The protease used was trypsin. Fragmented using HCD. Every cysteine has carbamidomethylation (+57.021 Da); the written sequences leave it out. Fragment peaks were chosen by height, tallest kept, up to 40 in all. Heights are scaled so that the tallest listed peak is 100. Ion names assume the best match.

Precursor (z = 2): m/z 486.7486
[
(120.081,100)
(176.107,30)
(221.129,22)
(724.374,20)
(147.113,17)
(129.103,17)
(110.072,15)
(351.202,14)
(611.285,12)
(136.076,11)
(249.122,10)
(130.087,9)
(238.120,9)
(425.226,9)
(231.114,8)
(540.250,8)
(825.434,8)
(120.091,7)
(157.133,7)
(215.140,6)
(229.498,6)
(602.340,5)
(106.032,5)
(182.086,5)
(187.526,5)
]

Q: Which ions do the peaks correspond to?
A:
m/z 147.113: y_1+
m/z 425.226: y_3+
m/z 540.250: y_4+
m/z 611.285: y_5+
m/z 724.374: y_6+
m/z 825.434: y_7+
m/z 249.122: b_2+
m/z 129.103: y_1-H2O+
m/z 130.087: y_1-NH3+
m/z 231.114: b_2-H2O+
m/z 221.129: a_2+
m/z 215.140: int. TL
m/z 120.081: immonium F

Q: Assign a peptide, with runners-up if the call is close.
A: FTLADFMK, 0.99

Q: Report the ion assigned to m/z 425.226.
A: The peak at m/z 425.226 is the ion y_3+, which here means the last 3 residues (FMK), charge 1+.